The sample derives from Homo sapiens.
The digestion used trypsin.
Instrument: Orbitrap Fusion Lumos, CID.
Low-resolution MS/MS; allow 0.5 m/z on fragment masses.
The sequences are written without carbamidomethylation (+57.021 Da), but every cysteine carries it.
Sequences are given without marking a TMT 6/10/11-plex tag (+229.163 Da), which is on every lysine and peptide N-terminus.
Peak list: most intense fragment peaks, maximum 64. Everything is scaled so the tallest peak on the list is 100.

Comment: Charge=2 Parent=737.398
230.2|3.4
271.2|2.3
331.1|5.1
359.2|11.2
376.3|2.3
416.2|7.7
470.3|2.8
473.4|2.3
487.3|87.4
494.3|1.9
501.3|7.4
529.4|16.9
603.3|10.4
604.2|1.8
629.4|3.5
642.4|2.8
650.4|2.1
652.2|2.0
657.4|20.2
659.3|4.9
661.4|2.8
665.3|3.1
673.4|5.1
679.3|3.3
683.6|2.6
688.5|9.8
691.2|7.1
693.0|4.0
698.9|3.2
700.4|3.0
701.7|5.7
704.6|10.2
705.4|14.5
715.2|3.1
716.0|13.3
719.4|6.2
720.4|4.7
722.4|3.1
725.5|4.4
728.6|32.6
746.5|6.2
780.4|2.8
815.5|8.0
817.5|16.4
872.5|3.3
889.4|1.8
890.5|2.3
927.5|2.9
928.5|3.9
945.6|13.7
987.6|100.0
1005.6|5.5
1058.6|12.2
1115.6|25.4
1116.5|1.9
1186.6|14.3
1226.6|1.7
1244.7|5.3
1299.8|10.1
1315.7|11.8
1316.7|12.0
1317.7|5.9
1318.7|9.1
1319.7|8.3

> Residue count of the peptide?
12 residues.

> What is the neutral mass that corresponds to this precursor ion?
Applying (m/z − 1.00728) × 2 yields 1472.781 Da.

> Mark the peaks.
487.3 is y4; 659.3 is y6 +GD; 746.5 is y7 +S; 817.5 is y8 +A; 945.6 is y9 +Q; 473.4 is y9++; 1115.6 is y11 +GL; 359.2 is b1 +E; 529.4 is b3 +GL; 657.4 is b4 +Q; 815.5 is b6 +AS; 872.5 is b7 +G; 987.6 is b8 +D; 1186.6 is b10 +AQ; 1299.8 is b11 +L; 271.2 is y2-NH3; 470.3 is y4-NH3; 642.4 is y6-NH3; 927.5 is y9-H2O; 928.5 is y9-NH3; 501.3 is a3; 629.4 is a4; 700.4 is a5; 1058.6 is y10 or b9; 728.6 is precursor-H2O++; 1116.5 is y11 13C

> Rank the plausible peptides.
EGLQASGDAQLR
Reliability: confident
Close rivals: n/a

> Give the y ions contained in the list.
y4, y6, y7, y8, y9 and y11.

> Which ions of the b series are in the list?
b1, b3, b4, b6, b7, b8, b10 and b11.

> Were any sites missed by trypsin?
No site was missed.

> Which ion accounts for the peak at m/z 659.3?
m/z 659.3 is identified as y6, representing the last 6 residues (GDAQLR), charge 1+.